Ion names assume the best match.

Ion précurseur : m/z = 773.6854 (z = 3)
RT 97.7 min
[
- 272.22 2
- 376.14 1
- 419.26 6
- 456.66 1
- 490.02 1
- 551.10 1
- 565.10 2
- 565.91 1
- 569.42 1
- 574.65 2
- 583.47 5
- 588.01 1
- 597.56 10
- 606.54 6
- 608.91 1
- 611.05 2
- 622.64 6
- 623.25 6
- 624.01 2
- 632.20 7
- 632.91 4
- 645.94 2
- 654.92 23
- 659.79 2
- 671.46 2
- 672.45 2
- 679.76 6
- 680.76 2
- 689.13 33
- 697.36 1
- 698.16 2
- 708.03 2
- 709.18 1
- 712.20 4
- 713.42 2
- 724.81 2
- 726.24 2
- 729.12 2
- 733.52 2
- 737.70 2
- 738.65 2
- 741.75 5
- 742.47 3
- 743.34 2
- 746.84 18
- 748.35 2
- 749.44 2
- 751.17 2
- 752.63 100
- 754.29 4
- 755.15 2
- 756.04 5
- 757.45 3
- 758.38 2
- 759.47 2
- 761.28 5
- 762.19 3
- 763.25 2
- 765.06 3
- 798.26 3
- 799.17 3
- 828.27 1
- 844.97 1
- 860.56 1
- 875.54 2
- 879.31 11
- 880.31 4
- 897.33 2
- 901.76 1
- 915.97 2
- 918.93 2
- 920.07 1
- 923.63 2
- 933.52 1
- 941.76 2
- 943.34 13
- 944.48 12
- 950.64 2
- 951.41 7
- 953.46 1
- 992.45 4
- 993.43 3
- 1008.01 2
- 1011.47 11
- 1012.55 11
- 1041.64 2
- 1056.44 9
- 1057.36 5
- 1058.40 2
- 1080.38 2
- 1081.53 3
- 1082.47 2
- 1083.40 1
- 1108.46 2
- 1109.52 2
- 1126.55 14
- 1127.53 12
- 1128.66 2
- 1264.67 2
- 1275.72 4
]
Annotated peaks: y3 at 419.26, y6 at 798.26, y8 at 1011.47, y9 at 1126.55, y10^2+ at 632.20, y11^2+ at 689.13, y12^2+ at 746.84, b6 at 943.34, b7 at 1056.44, b8^2+ at 597.56, b9^2+ at 654.92, b11^2+ at 761.28, y10-18^2+ at 623.25, y11-18^2+ at 679.76, b11-18^2+ at 752.63, b7 M+1 at 1057.36, y9 M+1 at 1127.53
Putative peptide: (+229.16)-M(+15.99)AYC(+57.02)GDLHN(+0.98)NVTYDLMR
Conf.: 0.90
Other contenders: (+229.16)-M(+15.99)AYC(+57.02)GDLHNN(+0.98)VTYDLMR 0.05
Same sequence; the site is what is uncertain.
Modifications: a TMT 6/10/11-plex tag on the N-terminus, oxidation on M1, carbamidomethylation on C4 and deamidation on N9; Calculated mass: 2318.0333 Da; Precursor mass error: +0.5 ppm; Explained intensity: 57%; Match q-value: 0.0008; Source protein: ornithine carbamoyltransferase (PAPYR_1385, A0ABQ8UXT3); Residues: 151-167; Species: Paratrimastix pyriformis; Residues the ladder does not order: M1-G5, N10-V11, T12-D14, L15-R17

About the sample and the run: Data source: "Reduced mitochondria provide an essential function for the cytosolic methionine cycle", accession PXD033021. Taxonomy: Paratrimastix pyriformis. Recorded for this sample: material: cells; tmt channels: differential centrifugation subcellular fractions (LOPIT). The digest was prepared with trypsin. Note that the data were acquired on Orbitrap Fusion with CID fragmentation. Expect fragment mass errors of up to 0.5 m/z.